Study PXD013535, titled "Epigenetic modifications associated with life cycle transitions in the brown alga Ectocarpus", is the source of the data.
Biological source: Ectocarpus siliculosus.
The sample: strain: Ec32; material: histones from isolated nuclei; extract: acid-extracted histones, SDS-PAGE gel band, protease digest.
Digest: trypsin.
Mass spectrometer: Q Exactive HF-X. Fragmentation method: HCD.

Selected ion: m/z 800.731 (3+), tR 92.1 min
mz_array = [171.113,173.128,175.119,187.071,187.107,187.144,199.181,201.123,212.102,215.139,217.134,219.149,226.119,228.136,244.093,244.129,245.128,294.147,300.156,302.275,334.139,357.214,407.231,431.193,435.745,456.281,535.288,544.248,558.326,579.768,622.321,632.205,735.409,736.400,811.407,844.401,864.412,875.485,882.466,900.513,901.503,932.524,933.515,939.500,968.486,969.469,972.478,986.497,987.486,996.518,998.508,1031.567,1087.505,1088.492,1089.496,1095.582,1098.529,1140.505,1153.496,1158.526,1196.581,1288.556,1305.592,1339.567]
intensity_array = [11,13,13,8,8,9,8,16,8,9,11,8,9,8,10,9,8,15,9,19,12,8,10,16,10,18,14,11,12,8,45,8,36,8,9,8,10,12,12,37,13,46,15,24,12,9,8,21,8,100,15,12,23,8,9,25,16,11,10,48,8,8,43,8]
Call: DKLVDTN[Deamidated]GAGDAFVGGFLSQLM[Oxidation]K, probability 95%
PTMs: deamidation on N7 and oxidation on M22
Chemical formula: C105H166N26O36S
Calculated mass: 2399.1679 Da
Matched intensity: 59%
Bond coverage: 15 of 22
Source protein: Adenosine kinase (Esi_0003_0176, D7FW16)
Protein's organism: Ectocarpus siliculosus
Precursor neutral mass: 2399.171 Da
Residues whose order the peaks leave open: D1-K2, D5-G8, A9-D11, M22-K23
What each peak is: 294.147 [y2] | 407.231 [y3] | 535.288 [y4] | 622.321 [y5] | 735.409 [y6] | 882.466 [y7] | 939.500 [y8] | 996.518 [y9] | 1095.582 [y10] | 244.129 [b2] | 357.214 [b3] | 456.281 [b4] | 844.401 [b8] | 1087.505 [b11] | 544.248 [b11++] | 1158.526 [b12] | 579.768 [b12++] | 1305.592 [b13] | 558.326 [y5-CH4SO] | 932.524 [y9-CH4SO] | 226.119 [b2-H2O] | 1140.505 [b12-H2O] | 1288.556 [b13-NH3] | 173.128 [internal-LS-CO] | 187.071 [internal-DA] | 201.123 [internal-LS] | 244.093 [internal-N[Deamidated]GA] | 334.139 [internal-DAF]